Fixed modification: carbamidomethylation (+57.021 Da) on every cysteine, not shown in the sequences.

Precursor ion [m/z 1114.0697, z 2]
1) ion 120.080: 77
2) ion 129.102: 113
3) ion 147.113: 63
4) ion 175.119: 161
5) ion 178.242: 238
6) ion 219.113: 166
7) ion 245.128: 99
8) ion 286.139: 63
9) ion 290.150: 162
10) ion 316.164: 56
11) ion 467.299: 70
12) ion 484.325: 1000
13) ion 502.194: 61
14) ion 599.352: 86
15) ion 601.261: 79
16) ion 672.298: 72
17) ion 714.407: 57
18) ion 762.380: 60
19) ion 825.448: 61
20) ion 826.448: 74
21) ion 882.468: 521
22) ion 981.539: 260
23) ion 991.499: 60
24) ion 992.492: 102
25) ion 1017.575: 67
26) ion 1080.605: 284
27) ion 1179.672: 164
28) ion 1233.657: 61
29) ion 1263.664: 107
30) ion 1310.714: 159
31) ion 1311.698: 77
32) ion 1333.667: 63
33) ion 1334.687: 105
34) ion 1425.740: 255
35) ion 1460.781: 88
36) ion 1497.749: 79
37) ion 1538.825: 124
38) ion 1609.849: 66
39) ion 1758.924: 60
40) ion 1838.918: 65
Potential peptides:
- AFAVDNAIDMVVVGPEDPLVR, probability 99%
Theoretical neutral mass: 2226.1355 Da; Precursor mass error: -4.8 ppm; Share of listed intensity explained: 70%; Cleavages seen: 15 of 20; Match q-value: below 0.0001; Species: Prevotella intermedia; Stretches of unproven order: A1-F2, D5-N6, P15-E16, P18-V20
Matched peaks:
- imm. F, 120.08
- y1, 175.12
- b2, 219.11
- AVD internal, 286.14
- b3, 290.15
- y4-NH3, 467.30
- y4, 484.33
- y5, 599.35
- b6-NH3, 601.26
- b7-NH3, 672.30
- y7, 825.45
- y8, 882.47
- y9, 981.54
- y10, 1080.61
- y11, 1179.67
- y12, 1310.71
- y13, 1425.74
- y14, 1538.83
- y15, 1609.85
- y17, 1838.92

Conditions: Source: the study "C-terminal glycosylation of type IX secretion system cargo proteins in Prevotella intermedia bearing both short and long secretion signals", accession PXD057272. Organism: Prevotella intermedia ATCC 25611 = DSM 20706. Sample details: strain: ATCC 25611; medium: brain-heart infusion and tryptic soy broth with hemin, vitamin K and cysteine; time: 24 h growth. Enzyme used for proteolysis: trypsin. The instrument used was Orbitrap Fusion Lumos.